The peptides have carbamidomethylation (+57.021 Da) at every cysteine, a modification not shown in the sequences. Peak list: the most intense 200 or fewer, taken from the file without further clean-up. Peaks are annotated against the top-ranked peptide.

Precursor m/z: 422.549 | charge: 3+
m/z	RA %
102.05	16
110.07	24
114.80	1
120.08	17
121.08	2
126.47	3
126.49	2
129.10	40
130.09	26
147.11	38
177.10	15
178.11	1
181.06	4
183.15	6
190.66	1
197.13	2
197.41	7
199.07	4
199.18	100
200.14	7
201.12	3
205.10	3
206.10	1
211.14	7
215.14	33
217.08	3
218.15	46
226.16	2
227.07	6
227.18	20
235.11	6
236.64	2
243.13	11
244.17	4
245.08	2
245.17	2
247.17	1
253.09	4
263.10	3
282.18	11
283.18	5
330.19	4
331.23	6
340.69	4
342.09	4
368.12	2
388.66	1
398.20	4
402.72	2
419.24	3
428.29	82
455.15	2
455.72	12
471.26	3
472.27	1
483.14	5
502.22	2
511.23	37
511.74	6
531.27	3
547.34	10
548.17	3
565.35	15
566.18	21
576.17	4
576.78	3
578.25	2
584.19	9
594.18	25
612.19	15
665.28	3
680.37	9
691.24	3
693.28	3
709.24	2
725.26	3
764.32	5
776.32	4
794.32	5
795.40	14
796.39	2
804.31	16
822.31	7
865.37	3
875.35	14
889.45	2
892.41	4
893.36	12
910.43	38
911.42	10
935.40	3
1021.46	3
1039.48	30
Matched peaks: 102.05 imm. E; 110.07 imm. H; 129.10 y1-H2O; 130.09 y1-NH3; 147.11 y1; 183.15 int. PI-CO; 199.18 a2; 200.14 y2-H2O; 201.12 y2-NH3; 211.14 int. PI; 215.14 int. LE-CO; 217.08 int. ED-CO; 218.15 y2; 227.07 int. ED-H2O; 227.18 b2; 243.13 int. LE; 245.08 int. ED; 253.09 int. DH; 282.18 int. PIA; 283.18 y5(2+); 331.23 y3; 340.69 y6(2+); 368.12 int. DDH; 398.20 y7(2+); 419.24 int. HPIA; 428.29 y4; 455.72 y8(2+); 483.14 int. DDDH; 511.23 y9-H2O(2+); 511.74 y9-H2O(2+) 13C; 565.35 y5; 576.78 y10(2+); 680.37 y6; 795.40 y7; 892.41 y8-H2O; 910.43 y8; 935.40 b8; 1021.46 y9-H2O; 1039.48 y9
Proposed sequence: LLEDDDHPIAK (confident)
Calculated monoisotopic mass: 1264.6299 Da; Organism: Sordaria macrospora; Precursor neutral mass: 1264.625 Da; Order not fixed by the main ion series: none

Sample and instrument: This sample is of Sordaria macrospora origin. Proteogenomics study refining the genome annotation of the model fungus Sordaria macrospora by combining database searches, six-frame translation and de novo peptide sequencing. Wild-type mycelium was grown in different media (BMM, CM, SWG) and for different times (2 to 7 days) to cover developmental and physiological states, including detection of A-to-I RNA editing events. The sample: strain: R19027 (wild type); genotype: wild type; genome: PRJNA391581; material: mycelium; time: 7 days; medium: BMM liquid medium; method: trypsin digestion, pH 8. Proteolysis: trypsin.